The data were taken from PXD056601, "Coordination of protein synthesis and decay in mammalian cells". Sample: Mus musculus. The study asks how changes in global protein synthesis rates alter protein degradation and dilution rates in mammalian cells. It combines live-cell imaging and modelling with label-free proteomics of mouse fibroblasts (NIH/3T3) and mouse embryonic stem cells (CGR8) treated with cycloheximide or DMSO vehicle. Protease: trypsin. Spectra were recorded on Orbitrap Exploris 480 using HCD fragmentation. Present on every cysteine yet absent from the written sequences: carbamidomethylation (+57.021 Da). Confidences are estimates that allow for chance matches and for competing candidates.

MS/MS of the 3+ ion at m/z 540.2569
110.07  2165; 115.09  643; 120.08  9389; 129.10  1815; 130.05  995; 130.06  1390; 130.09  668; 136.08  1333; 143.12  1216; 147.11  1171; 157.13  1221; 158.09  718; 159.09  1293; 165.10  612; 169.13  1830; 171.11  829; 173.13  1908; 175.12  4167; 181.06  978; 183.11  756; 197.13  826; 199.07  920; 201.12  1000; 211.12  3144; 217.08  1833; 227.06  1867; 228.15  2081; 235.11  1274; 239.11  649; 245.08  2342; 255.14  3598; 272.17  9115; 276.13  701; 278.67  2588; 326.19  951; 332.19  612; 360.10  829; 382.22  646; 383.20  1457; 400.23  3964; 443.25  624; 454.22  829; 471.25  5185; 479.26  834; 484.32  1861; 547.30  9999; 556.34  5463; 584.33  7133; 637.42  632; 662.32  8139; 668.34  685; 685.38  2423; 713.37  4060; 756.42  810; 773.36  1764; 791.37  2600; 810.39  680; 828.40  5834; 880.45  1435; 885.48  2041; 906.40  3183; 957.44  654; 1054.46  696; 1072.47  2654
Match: ARWGLEDEDFQPR [99%]
Monoisotopic mass: 1617.7536 Da
Precursor mass error: -2.9 ppm
Matched intensity: 76%
Bonds covered: 10 of 12
Protein's organism: Mus musculus
Annotation:
mz,ion
175.12,y1
272.17,y2
400.23,y3
547.30,y4
662.32,y5
791.37,y6
906.40,y7
228.15,b2
471.25,b4
584.33,b5
713.37,b6
828.40,b7
957.44,b8
1072.47,b9
158.09,y1-NH3
255.14,y2-NH3
382.22,y3-H2O
383.20,y3-NH3
773.36,y6-H2O
211.12,b2-NH3
454.22,b4-NH3
810.39,b7-H2O
1054.46,b9-H2O
443.25,a4
556.34,a5
685.38,a6
143.12,int(GL-CO)
171.11,int(GL)
217.08,int(ED-CO)
227.06,int(ED-H2O)
245.08,int(ED)
276.13,int(FQ)
360.10,int(DED)
120.08,imm. F
159.09,imm. W